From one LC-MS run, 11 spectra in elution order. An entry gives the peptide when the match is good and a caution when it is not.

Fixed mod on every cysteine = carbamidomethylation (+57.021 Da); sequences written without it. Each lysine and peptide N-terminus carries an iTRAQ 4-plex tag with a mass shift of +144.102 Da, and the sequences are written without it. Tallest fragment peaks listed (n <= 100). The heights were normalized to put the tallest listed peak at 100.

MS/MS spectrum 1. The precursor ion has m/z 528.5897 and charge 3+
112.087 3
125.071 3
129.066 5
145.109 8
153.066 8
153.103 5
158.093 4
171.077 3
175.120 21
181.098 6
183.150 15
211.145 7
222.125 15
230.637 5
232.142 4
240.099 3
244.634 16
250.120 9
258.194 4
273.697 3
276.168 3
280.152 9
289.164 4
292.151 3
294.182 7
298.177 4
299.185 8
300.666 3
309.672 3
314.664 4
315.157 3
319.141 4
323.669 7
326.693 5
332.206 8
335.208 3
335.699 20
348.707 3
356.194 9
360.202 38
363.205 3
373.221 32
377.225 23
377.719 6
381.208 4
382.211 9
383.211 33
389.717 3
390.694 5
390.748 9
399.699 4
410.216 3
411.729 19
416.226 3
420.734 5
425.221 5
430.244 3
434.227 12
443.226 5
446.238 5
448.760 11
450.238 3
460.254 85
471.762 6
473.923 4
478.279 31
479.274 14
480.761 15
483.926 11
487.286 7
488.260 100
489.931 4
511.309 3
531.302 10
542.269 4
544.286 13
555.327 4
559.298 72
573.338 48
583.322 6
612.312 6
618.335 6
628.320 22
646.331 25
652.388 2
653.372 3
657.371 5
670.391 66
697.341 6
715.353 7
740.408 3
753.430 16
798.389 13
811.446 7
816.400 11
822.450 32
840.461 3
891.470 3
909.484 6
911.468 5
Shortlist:
- SGAQASST(ph)PLSPTR: 95%
Interpreted peaks: y1 at 175.120 | y2 at 276.168 | y3 at 373.221 | y4 at 460.254 | y5 at 573.338 | y6 at 670.391 | y6 2+ at 335.699 | b1 at 232.142 | b2 at 289.164 | b3 at 360.202 | b4 at 488.260 | b5 at 559.298 | b6 at 646.331 | y1-NH3 at 158.093 | y3-NH3 at 356.194 | y4-NH3 at 443.226 | y5-H2O at 555.327 | y6-H2O 2+ at 326.693 | y7-H3PO4 at 753.430 | y8-H3PO4 at 840.461 | y8-H3PO4 2+ at 420.734 | b5-NH3 at 542.269 | b6-H2O at 628.320 | b7-H2O at 715.353 | b8-H3PO4 at 816.400 | a3 at 332.206 | a5 at 531.302 | a6 at 618.335 | internal GA at 129.066 | internal PL-CO at 183.150 | internal PL at 211.145 | internal PLS at 298.177 | immonium R-NH3 at 112.087 | tag ion at 145.109

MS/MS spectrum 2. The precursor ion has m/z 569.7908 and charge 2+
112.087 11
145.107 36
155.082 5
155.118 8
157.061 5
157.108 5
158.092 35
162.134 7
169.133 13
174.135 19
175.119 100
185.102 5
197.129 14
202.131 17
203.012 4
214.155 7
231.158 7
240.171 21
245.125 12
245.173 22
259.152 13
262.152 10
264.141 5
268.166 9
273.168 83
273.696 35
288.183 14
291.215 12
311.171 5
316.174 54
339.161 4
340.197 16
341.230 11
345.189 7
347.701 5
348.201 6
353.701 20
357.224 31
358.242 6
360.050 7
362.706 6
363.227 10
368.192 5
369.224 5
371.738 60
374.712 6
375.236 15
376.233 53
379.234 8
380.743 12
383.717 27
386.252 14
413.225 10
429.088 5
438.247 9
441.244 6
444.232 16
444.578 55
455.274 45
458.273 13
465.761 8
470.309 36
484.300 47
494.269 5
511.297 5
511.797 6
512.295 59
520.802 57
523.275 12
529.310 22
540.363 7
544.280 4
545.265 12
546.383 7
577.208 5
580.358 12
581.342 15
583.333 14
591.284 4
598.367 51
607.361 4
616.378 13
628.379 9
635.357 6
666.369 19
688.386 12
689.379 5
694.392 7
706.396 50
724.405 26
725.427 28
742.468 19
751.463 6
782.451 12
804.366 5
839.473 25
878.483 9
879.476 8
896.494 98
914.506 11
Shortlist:
- GGGPVAT(ph)LSR: 90%
- GGGPVATLS(ph)R: 5%
Positional isomers that this scan does not fully resolve.
Interpreted peaks under the best match: y1 at 175.119 | y2 at 262.152 | y3 at 375.236 | b1 at 202.131 | b2 at 259.152 | b3 at 316.174 | b4 at 413.225 | b5 at 512.295 | b6 at 583.333 | y1-H2O at 157.108 | y1-NH3 at 158.092 | y2-NH3 at 245.125 | y3-H2O at 357.224 | y4-H3PO4 at 458.273 | y5-H3PO4 at 529.310 | y6-H3PO4 at 628.379 | y7-H3PO4 at 725.427 | y8-H3PO4 at 782.451 | y9-H3PO4 at 839.473 | b7-H3PO4 at 666.369 | a1 at 174.135 | a2 at 231.158 | a5 at 484.300 | prec-H3PO4 2+ at 520.802 | internal PVA at 268.166 | internal GGPV at 311.171 | immonium R-NH3 at 112.087 | tag ion at 145.107

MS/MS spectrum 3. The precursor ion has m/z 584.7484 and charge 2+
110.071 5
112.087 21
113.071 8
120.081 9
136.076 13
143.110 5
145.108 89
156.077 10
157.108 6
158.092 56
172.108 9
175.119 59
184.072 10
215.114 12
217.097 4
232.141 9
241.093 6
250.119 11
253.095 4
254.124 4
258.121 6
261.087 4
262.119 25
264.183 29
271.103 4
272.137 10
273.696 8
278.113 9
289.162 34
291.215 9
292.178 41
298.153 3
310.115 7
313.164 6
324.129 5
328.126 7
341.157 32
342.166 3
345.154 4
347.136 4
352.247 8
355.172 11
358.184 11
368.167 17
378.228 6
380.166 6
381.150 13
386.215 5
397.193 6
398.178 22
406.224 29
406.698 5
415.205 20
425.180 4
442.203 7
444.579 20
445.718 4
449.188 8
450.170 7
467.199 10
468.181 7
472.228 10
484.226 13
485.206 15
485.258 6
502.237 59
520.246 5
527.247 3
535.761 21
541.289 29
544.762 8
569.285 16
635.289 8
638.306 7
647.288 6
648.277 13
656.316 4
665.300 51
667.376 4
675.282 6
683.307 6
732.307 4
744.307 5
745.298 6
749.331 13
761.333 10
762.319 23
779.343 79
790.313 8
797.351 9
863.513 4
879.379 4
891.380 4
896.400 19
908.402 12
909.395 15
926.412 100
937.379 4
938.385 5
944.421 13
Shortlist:
- FNYSGS(ph)GGR: 99%
Interpreted peaks: y1 at 175.119 | y2 at 232.141 | y3 at 289.162 | b1 at 292.178 | b2 at 406.224 | b3 at 569.285 | b4 at 656.316 | y1-H2O at 157.108 | y1-NH3 at 158.092 | y2-NH3 at 215.114 | y3-NH3 at 272.137 | y4-H3PO4 at 358.184 | y5-H3PO4 at 415.205 | y6-H3PO4 at 502.237 | y7-H3PO4 at 665.300 | y8-H3PO4 at 779.343 | b4-H2O at 638.306 | b8-H3PO4 at 896.400 | a1 at 264.183 | a2 at 378.228 | a3 at 541.289 | prec-H3PO4 2+ at 535.761 | internal NY-CO at 250.119 | internal NY at 278.113 | immonium R-NH3 at 112.087 | immonium F at 120.081 | immonium Y at 136.076 | tag ion at 145.108

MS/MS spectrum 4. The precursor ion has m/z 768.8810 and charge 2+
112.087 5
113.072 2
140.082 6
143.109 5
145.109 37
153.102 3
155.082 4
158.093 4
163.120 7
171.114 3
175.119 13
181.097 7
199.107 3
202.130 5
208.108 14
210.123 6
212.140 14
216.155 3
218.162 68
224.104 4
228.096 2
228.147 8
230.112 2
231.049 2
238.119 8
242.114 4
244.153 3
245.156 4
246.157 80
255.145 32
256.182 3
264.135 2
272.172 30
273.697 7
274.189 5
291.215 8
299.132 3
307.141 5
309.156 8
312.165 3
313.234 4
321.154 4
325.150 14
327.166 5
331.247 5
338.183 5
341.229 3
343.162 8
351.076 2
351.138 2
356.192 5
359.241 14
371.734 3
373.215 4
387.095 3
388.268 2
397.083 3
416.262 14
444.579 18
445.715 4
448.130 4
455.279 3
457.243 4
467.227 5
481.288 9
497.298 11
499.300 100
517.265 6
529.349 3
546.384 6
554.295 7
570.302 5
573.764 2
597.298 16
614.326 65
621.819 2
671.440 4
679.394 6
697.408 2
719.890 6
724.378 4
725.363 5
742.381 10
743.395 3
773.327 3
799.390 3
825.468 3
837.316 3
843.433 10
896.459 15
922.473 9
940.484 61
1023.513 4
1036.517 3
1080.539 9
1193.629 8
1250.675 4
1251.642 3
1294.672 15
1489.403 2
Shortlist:
- TLGT(ph)PTQPGSTPR: 99%
Interpreted peaks: y1 at 175.119 | y2 at 272.172 | y6 at 614.326 | y7 at 742.381 | y8 at 843.433 | y9 at 940.484 | b1 at 246.157 | b2 at 359.241 | b3 at 416.262 | y1-NH3 at 158.093 | y2-NH3 at 255.145 | y3-NH3 at 356.192 | y7-H2O at 724.378 | y7-NH3 at 725.363 | y9-H2O at 922.473 | y10-H3PO4 at 1023.513 | y11-H3PO4 at 1080.539 | y12-H3PO4 at 1193.629 | b2-H2O at 341.229 | b4-H3PO4 at 499.300 | a1 at 218.162 | a2 at 331.247 | a3 at 388.268 | prec-H3PO4 2+ at 719.890 | internal PG at 155.082 | internal LG at 171.114 | internal PT-H2O at 181.097 | internal PT at 199.107 | internal PGS-H2O at 224.104 | internal TQ at 230.112 | internal PGS at 242.114 | internal PTQ-H2O at 309.156 | internal PTQ at 327.166 | internal PGST at 343.162 | immonium R-NH3 at 112.087 | tag ion at 145.109 | y7 13C at 743.395

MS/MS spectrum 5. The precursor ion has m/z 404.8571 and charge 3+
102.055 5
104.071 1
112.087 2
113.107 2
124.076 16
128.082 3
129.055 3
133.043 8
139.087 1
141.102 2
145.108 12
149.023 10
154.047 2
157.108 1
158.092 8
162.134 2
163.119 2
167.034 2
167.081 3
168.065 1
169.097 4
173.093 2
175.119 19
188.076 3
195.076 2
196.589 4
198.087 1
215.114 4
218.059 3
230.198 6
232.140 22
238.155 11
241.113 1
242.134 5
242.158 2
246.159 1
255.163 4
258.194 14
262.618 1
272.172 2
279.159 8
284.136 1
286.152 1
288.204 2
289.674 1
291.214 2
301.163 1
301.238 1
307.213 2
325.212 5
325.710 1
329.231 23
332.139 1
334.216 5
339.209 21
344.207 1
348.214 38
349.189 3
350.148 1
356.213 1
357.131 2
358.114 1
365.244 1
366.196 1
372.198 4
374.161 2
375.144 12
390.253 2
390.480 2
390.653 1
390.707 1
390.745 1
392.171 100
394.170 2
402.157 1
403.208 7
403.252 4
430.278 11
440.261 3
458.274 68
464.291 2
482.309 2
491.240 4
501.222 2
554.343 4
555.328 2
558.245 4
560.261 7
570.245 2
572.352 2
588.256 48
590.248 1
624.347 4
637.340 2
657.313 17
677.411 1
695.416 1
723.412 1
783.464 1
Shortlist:
- IAEPS(ph)VCGR: 99%
Interpreted peaks: y1 at 175.119 | y2 at 232.140 | y3 at 392.171 | y3 2+ at 196.589 | y4 at 491.240 | b1 at 258.194 | b2 at 329.231 | b3 at 458.274 | b4 at 555.328 | y1-H2O at 157.108 | y1-NH3 at 158.092 | y2-NH3 at 215.114 | y3-H2O at 374.161 | y3-NH3 at 375.144 | y3-NH3 2+ at 188.076 | y5-H3PO4 at 560.261 | y6-H3PO4 at 657.313 | b3-H2O at 440.261 | b5-H3PO4 at 624.347 | b6-H3PO4 at 723.412 | a1 at 230.198 | a2 at 301.238 | a3 at 430.278 | prec-H3PO4 3+ at 372.198 | internal CG at 218.059 | immonium E at 102.055 | immonium R-NH3 at 112.087 | immonium C(cam) at 133.043 | tag ion at 145.108

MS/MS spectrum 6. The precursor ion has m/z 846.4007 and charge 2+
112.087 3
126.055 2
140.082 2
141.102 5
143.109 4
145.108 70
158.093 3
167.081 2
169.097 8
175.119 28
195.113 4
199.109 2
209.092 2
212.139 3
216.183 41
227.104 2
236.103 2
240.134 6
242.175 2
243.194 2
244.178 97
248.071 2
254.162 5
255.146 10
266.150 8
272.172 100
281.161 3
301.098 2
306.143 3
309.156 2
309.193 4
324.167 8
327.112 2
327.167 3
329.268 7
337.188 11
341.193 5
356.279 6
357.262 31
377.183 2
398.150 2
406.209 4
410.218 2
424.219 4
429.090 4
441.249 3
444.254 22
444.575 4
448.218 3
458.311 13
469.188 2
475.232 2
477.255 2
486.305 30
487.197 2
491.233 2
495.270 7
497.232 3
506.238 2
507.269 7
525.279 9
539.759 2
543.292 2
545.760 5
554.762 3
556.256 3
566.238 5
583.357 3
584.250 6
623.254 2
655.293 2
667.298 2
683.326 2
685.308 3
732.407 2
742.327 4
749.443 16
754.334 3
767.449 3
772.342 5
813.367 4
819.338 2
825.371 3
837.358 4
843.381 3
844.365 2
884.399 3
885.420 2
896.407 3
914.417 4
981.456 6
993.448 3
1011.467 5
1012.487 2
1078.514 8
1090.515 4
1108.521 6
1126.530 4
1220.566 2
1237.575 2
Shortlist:
- VIEPPAASCPSS(ph)PR: 98%
Interpreted peaks: y1 at 175.119 | y2 at 272.172 | y5 at 623.254 | b1 at 244.178 | b2 at 357.262 | b3 at 486.305 | b4 at 583.357 | y1-NH3 at 158.093 | y2-H2O at 254.162 | y2-NH3 at 255.146 | y3-H3PO4 at 341.193 | y5-H3PO4 at 525.279 | y6-H3PO4 at 685.308 | y7-H3PO4 at 772.342 | y8-H3PO4 at 843.381 | y9-H3PO4 at 914.417 | y10-H3PO4 at 1011.467 | y10-H3PO4 2+ at 506.238 | y11-H3PO4 at 1108.521 | y11-H3PO4 2+ at 554.762 | y12-H3PO4 at 1237.575 | a1 at 216.183 | a2 at 329.268 | a3 at 458.311 | internal PA-CO at 141.102 | internal PA at 169.097 | internal PP at 195.113 | internal EP-CO at 199.109 | internal EP-H2O at 209.092 | internal EP at 227.104 | internal PAA at 240.134 | internal SC at 248.071 | internal PPA at 266.150 | internal PAAS at 327.167 | internal PPAA at 337.188 | internal PPAAS at 424.219 | internal PAASC at 487.197 | internal PPAASC at 584.250 | immonium R-NH3 at 112.087 | tag ion at 145.108 | y10-H3PO4 13C at 1012.487

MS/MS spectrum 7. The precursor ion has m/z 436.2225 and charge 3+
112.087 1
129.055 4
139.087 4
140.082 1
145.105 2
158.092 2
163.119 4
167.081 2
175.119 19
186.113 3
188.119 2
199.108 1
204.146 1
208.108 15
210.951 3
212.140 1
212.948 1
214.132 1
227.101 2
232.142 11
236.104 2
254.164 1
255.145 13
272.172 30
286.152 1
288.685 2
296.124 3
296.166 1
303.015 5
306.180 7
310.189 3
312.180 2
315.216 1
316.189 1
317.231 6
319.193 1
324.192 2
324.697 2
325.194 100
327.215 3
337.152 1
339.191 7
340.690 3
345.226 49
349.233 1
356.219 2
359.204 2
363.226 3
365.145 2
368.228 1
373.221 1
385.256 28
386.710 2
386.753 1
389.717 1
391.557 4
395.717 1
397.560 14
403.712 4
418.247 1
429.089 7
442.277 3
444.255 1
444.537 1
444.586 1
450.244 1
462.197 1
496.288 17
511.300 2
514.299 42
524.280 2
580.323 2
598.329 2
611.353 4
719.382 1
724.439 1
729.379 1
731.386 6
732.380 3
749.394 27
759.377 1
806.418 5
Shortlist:
- SLPSS(ph)PELPR: 90%
- SLPS(ph)SPELPR: 10%
Positional isomers that this scan does not fully resolve.
Interpreted peaks under the best match: y1 at 175.119 | y2 at 272.172 | y3 at 385.256 | y4 at 514.299 | y5 at 611.353 | y5 2+ at 306.180 | b1 at 232.142 | b2 at 345.226 | b3 at 442.277 | y1-NH3 at 158.092 | y2-H2O at 254.164 | y2-NH3 at 255.145 | y3-NH3 at 368.228 | y4-H2O at 496.288 | y6-H3PO4 2+ at 340.690 | b2-H2O at 327.215 | b4-H2O at 511.300 | b5-H3PO4 at 598.329 | a1 at 204.146 | a2 at 317.231 | internal PE-CO at 199.108 | internal PE at 227.101 | immonium R-NH3 at 112.087

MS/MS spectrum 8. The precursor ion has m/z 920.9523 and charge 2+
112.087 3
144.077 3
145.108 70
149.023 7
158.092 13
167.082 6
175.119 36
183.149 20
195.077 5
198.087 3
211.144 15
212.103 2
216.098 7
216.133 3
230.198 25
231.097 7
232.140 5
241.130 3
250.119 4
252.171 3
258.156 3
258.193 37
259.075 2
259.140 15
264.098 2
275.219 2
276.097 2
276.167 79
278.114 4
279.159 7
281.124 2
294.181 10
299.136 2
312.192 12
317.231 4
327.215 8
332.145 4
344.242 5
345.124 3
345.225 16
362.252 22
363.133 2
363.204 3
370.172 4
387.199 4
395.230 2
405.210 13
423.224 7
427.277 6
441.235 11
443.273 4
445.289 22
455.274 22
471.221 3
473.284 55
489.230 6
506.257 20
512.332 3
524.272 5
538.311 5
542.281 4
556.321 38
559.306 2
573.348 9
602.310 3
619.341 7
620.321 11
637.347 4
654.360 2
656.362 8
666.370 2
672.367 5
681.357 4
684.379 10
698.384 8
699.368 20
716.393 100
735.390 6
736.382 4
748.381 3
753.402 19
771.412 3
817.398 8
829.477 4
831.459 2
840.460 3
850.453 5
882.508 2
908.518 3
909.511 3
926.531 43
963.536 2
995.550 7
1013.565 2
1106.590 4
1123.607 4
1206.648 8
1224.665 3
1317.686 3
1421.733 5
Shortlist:
- LSQM(ox)QS(ph)PIPLTETR: 99%
Interpreted peaks: y1 at 175.119 | y2 at 276.167 | y3 at 405.210 | y4 at 506.257 | y5 at 619.341 | y6 at 716.393 | y7 at 829.477 | y8 at 926.531 | b1 at 258.193 | b2 at 345.225 | b3 at 473.284 | b4 at 620.321 | b5 at 748.381 | y1-NH3 at 158.092 | y2-H2O at 258.156 | y2-NH3 at 259.140 | y3-H2O at 387.199 | y4-NH3 at 489.230 | y6-H2O at 698.384 | y6-NH3 at 699.368 | y8-H2O at 908.518 | y8-NH3 at 909.511 | y9-H3PO4 at 995.550 | y10-H3PO4 at 1123.607 | b2-H2O at 327.215 | b3-H2O at 455.274 | b4-CH4SO at 556.321 | b4-H2O at 602.310 | b5-CH4SO at 684.379 | b6-H3PO4 at 817.398 | a1 at 230.198 | a2 at 317.231 | a3 at 445.289 | internal PI-CO at 183.149 | internal SQ-H2O at 198.087 | internal PI at 211.144 | internal SQ at 216.098 | internal TE at 231.097 | internal QM(ox) at 276.097 | internal PLT-H2O at 294.181 | internal PLT at 312.192 | internal TET at 332.145 | internal SQM(ox)-H2O at 345.124 | internal SQM(ox) at 363.133 | internal PLTE at 441.235 | internal PLTET at 542.281 | immonium R-NH3 at 112.087 | tag ion at 145.108

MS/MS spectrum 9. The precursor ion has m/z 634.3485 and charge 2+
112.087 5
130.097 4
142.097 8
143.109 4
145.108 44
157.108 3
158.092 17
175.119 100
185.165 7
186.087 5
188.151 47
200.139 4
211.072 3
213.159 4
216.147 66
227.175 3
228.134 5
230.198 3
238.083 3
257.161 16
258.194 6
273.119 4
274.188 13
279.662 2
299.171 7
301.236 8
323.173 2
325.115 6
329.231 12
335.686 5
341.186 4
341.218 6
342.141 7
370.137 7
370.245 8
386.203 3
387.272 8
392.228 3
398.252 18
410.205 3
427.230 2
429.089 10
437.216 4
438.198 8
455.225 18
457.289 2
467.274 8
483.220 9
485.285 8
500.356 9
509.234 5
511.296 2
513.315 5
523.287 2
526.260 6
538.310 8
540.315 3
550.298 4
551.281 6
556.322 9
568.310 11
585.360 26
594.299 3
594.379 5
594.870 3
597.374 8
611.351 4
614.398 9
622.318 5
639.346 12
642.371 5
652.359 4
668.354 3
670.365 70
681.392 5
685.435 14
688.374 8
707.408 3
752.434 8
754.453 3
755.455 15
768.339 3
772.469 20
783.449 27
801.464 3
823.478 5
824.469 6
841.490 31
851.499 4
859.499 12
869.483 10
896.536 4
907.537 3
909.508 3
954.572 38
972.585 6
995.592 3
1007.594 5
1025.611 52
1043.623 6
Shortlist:
- AIS(ph)SANLLVR: 98%
Interpreted peaks: y1 at 175.119 | y2 at 274.188 | y3 at 387.272 | y4 at 500.356 | y5 at 614.398 | y6 at 685.435 | y7 at 772.469 | b1 at 216.147 | b2 at 329.231 | b6 at 768.339 | y1-H2O at 157.108 | y1-NH3 at 158.092 | y2-NH3 at 257.161 | y3-NH3 at 370.245 | y5-NH3 at 597.374 | y7-H2O at 754.453 | y8-H3PO4 at 841.490 | y9-H3PO4 at 954.572 | b3-H3PO4 at 398.252 | b4-H3PO4 at 485.285 | b5-H3PO4 at 556.322 | b6-H3PO4 at 670.365 | b7-H3PO4 at 783.449 | b8-H3PO4 at 896.536 | b9-H3PO4 at 995.592 | a1 at 188.151 | a2 at 301.236 | prec-H3PO4 2+ at 585.360 | internal LV-CO at 185.165 | internal AN at 186.087 | internal NL-CO at 200.139 | internal LV at 213.159 | internal LL at 227.175 | internal NL at 228.134 | internal SAN at 273.119 | internal ANL at 299.171 | internal NLL at 341.218 | internal SANL at 386.203 | immonium R-NH3 at 112.087 | tag ion at 145.108

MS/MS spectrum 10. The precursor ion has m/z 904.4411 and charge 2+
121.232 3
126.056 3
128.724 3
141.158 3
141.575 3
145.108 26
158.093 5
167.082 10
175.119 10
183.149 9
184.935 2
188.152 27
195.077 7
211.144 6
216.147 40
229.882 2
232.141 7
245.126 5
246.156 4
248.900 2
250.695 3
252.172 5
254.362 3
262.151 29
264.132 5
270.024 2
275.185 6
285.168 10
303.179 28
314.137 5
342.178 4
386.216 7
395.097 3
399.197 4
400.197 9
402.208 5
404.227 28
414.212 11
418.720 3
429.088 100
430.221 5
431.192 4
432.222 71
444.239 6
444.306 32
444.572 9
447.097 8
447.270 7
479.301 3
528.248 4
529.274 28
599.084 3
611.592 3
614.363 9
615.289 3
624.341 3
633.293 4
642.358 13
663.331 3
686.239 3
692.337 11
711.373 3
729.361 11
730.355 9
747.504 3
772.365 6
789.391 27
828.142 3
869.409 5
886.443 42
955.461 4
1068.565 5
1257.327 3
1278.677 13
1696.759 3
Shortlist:
- ASEPLLS(ph)PPPFGESR: 99%
Interpreted peaks: y1 at 175.119 | y2 at 262.151 | y6 at 692.337 | y7 at 789.391 | y8 at 886.443 | b1 at 216.147 | b2 at 303.179 | b3 at 432.222 | b4 at 529.274 | b5 at 642.358 | y1-NH3 at 158.093 | y2-NH3 at 245.126 | y4-NH3 at 431.192 | y7-NH3 at 772.365 | y8-NH3 at 869.409 | y9-H3PO4 at 955.461 | y12-H3PO4 at 1278.677 | b2-H2O at 285.168 | b3-H2O at 414.212 | a1 at 188.152 | a2 at 275.185 | a3 at 404.227 | a5 at 614.363 | internal PL-CO at 183.149 | internal PL at 211.144 | internal SEP at 314.137 | internal PPF at 342.178 | internal PPFG at 399.197 | internal PPFGE at 528.248 | tag ion at 145.108

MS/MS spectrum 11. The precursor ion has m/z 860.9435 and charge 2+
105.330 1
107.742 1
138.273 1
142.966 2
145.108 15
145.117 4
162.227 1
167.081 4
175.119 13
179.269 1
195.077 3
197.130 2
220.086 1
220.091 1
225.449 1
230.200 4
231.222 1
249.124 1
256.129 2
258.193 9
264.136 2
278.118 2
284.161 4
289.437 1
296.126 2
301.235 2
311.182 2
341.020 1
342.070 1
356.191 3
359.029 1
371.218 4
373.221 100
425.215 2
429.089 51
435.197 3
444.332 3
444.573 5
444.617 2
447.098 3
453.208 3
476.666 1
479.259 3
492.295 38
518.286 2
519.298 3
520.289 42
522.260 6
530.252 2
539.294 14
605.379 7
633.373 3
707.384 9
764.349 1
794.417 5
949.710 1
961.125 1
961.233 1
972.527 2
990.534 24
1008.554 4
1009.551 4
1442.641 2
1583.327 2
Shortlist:
- IDFIPVSPAPS(ph)PTR: 70%
- IDFIPVSPAPSPT(ph)R: 30%
Positional isomers that this scan does not fully resolve.
Interpreted peaks under the best match: y1 at 175.119 | b1 at 258.193 | b2 at 373.221 | b3 at 520.289 | b4 at 633.373 | y3-NH3 at 356.191 | y5-H3PO4 at 539.294 | y7-H3PO4 at 707.384 | y8-H3PO4 at 794.417 | y10-H3PO4 at 990.534 | a1 at 230.200 | a3 at 492.295 | a4 at 605.379 | internal PV at 197.130 | internal SPA at 256.129 | internal PVS at 284.161 | tag ion at 145.108

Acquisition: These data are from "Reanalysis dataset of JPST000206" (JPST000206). The sample was obtained from Homo sapiens. Quantitative phosphoproteomics comparing a metastatic clone of the colorectal cancer cell line HCT116 with its non-metastatic parent clone. Sample conditions: strain: HCT116; material: cells; extract: IMAC phosphopeptide enrichment; itraq mix: metastatic clone (116, 117) and non-metastatic parent clone (114, 115). Protein cleavage by trypsin. Acquired on LTQ Orbitrap Velos.